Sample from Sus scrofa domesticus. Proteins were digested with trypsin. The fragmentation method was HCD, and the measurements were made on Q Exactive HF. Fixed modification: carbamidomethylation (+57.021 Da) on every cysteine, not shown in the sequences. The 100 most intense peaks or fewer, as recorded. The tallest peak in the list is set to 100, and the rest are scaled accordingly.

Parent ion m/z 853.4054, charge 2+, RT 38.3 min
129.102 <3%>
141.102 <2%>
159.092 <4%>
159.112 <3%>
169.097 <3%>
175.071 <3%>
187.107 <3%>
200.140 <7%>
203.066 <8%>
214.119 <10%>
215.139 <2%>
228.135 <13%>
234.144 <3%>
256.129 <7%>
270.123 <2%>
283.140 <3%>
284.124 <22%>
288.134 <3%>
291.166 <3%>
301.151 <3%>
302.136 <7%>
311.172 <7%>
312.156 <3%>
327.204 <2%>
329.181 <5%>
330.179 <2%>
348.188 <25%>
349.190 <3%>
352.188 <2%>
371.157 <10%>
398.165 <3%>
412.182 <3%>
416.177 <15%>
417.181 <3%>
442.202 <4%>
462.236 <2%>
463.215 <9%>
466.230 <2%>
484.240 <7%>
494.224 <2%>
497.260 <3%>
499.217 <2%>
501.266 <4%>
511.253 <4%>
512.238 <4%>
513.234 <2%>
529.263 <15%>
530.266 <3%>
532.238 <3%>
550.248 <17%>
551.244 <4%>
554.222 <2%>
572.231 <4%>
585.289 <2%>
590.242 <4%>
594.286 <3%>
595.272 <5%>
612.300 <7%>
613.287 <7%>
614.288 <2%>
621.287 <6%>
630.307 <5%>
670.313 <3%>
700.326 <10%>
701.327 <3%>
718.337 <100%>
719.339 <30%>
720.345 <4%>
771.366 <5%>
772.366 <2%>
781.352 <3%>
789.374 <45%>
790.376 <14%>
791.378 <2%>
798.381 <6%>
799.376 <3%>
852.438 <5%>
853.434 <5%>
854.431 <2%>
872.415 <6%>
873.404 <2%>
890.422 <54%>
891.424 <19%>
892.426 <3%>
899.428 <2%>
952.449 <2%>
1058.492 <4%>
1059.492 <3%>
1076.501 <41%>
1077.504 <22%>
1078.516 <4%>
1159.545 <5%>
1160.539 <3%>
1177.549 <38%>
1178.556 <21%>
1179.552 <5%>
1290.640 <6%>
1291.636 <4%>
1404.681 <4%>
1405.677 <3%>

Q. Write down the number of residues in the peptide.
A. 17 residues.

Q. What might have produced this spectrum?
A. DSVNLTWTAPASDGGSK
Reliability: very strong

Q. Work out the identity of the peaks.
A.
ion	m/z
y2	234.144
y3	291.166
y4	348.188
y5	463.215
y6	550.248
y7	621.287
y8	718.337
y9	789.374
y10	890.422
y11	1076.501
y12	1177.549
y13	1290.640
y14	1404.681
b2	203.066
b3	302.136
b4	416.177
b5	529.263
b6	630.307
y1-H2O	129.102
y4-H2O	330.179
y6-H2O	532.238
y8-H2O	700.326
y9-H2O	771.366
y10-H2O	872.415
y10-NH3	873.404
y11-H2O	1058.492
y12-H2O	1159.545
b3-H2O	284.124
b4-H2O	398.165
b5-H2O	511.253
b5-NH3	512.238
b6-H2O	612.300
b6-NH3	613.287
b7-H2O	798.381
b8-H2O	899.428
a2	175.071
a5	501.266
internal-AP-CO	141.102
internal-SV-CO	159.112
internal-AP	169.097
internal-SV	187.107
internal-NL-CO	200.140
internal-VN	214.119
internal-LT	215.139
internal-NL	228.135
internal-PAS	256.129
internal-TW-H2O	270.123
internal-SVN-H2O	283.140
internal-TW	288.134
internal-SVN	301.151
internal-NLT-H2O	311.172
internal-VNL	327.204
internal-NLT	329.181
internal-PASD	371.157
imm. W	159.092
y4 isotope	349.190
b4 isotope	417.181
b5 isotope	530.266
b6-NH3 isotope	614.288
y8-H2O isotope	701.327
y8 isotope	719.339
y8 2nd isotope	720.345
y9-H2O isotope	772.366
y9 isotope	790.376
y9 2nd isotope	791.378
y10 isotope	891.424
y10 2nd isotope	892.426
y11-H2O isotope	1059.492
y11 isotope	1077.504
y11 2nd isotope	1078.516
y12-H2O isotope	1160.539
y12 isotope	1178.556
y12 2nd isotope	1179.552
y13 isotope	1291.636
y14 isotope	1405.677

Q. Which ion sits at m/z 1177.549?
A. The identity of the m/z 1177.549 peak is y12: the last 12 residues (TWTAPASDGGSK), charge 1+.

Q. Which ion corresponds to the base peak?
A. m/z 718.337 corresponds to y8, i.e. the last 8 residues (PASDGGSK), charge 1+.